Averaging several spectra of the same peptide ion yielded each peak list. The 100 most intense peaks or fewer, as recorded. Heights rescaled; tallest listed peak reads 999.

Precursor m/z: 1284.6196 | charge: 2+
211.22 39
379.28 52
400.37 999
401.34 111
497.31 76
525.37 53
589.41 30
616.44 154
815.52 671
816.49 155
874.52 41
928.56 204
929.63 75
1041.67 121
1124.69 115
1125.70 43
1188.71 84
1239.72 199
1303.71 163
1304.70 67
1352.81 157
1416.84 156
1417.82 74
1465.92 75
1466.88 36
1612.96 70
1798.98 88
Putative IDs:
1. EVVSQYGEM[+15.9949]ILDM[+15.9949]LIAQTDPQR [high, 90%]
Modifications: oxidation on M9 and oxidation on M13 | Monoisotopic mass: 2567.2247 Da | Intensity explained: 87% | Cleavages seen: 8 of 21
Explained peaks:
ion	m/z
y3	400.37
y7	815.52
y8	928.56
y11	1303.71
a12	1352.81
y12	1416.84
y7 13C	816.49
y5	616.44
y9	1041.67
a10	1124.69
y3 13C	401.34
y10	1188.71
y4-H2O	497.31
y8 13C	929.63
y12 13C	1417.82
a14	1612.96
y11 13C	1304.70
b5-H2O	525.37
b8-H2O	874.52
b2-H2O	211.22

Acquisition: The specimen is from Zea mays. Fragmentation: HCD. Fragment m/z values are accurate only to about 0.5.